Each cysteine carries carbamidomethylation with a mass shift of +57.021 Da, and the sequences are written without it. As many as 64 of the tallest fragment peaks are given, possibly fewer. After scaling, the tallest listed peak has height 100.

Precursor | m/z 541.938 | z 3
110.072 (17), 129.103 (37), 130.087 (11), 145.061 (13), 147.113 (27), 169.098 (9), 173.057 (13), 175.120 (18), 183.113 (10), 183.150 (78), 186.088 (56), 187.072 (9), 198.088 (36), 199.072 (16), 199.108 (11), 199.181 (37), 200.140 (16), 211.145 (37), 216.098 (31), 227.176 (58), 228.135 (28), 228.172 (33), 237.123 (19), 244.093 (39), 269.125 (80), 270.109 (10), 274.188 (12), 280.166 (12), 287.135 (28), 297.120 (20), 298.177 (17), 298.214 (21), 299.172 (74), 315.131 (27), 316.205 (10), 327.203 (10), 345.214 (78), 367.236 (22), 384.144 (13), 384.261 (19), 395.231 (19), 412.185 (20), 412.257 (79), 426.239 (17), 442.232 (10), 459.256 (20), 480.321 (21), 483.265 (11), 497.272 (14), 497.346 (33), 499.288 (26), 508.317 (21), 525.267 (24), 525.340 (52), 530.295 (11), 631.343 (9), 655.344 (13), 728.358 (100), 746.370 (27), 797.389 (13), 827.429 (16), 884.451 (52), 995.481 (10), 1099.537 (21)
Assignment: ANGAPISQ(-nh3)GVDTANPTK - 20% or AN(-nh3)GAPISQGVDTANPTK - 5%
Ion assignments (best match): 129.103 -> y1-H2O, 130.087 -> y1-NH3, 147.113 -> y1, 186.088 -> b2, 269.125 -> int(TAN-H2O), 280.166 -> int(PIS-H2O), 287.135 -> int(TAN), 297.120 -> b4-NH3, 298.177 -> int(PIS), 327.203 -> y3-H2O, 345.214 -> y3, 442.232 -> y4-NH3, 459.256 -> y4, 530.295 -> y5, 631.343 -> y6, 728.358 -> y7-H2O, 746.370 -> y7, 827.429 -> y8-H2O, 884.451 -> y9-H2O, 995.481 -> y10-H2O

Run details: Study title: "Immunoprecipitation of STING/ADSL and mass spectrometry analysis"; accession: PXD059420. Derived from Homo sapiens. Recorded for this sample: strain: BT-549; material: cells; genotype: Flag-STING expression; treatment: anti-Flag immunoprecipitation. Digestion enzyme: trypsin. Fragmentation was carried out by HCD, with LTQ Orbitrap Elite as the instrument.